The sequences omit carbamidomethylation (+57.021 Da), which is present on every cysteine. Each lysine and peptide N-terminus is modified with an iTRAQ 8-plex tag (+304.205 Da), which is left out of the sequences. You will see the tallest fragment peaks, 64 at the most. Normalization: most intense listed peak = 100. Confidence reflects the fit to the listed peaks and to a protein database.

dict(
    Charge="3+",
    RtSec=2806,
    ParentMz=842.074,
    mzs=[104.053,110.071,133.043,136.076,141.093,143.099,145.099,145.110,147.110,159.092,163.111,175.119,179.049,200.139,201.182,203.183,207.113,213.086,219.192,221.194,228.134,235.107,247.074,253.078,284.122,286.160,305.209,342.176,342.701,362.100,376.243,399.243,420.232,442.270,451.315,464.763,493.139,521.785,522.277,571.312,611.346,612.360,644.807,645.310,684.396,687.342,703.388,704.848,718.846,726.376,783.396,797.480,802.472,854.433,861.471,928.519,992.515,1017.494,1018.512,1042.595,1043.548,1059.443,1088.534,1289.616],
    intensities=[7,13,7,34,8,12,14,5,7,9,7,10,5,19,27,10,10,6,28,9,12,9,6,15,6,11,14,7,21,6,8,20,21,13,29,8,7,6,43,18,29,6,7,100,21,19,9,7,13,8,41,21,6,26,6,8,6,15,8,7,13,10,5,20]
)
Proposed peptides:
1) HEIIMDMDFAYAGDCK (99%)
Modifications: only the fixed ones; Calculated monoisotopic mass: 2523.2058 Da; Stretches of unproven order: M7-D8
What each peak is: 645.310 is b8²⁺; 522.277 is b6²⁺; 783.396 is y4; 136.076 is imm Y; 451.315 is y1; 611.346 is y2; 854.433 is y5; 342.701 is b3²⁺; 684.396 is b3; 797.480 is b4; 399.243 is b4²⁺; 1289.616 is b8; 571.312 is b2; 1017.494 is y6; 1043.548 is b6; 718.846 is b9²⁺; 442.270 is b1; 110.071 is imm H; 286.160 is b2²⁺; 207.113 is int(AY-CO); 235.107 is int(AY); 726.376 is y3; 928.519 is b5; 464.763 is b5²⁺; 493.139 is int(MDMD); 104.053 is imm M; 133.043 is imm C(cam); 247.074 is int(MD); 362.100 is int(DMD); 1088.534 is y7

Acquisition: Organism: Penaeus vannamei. Experimental condition: material: hepatopancreas; treatment: white spot syndrome virus infection; time: 12 h post infection. Protease for the digest: trypsin. Mass spectrometer used: Q Exactive HF.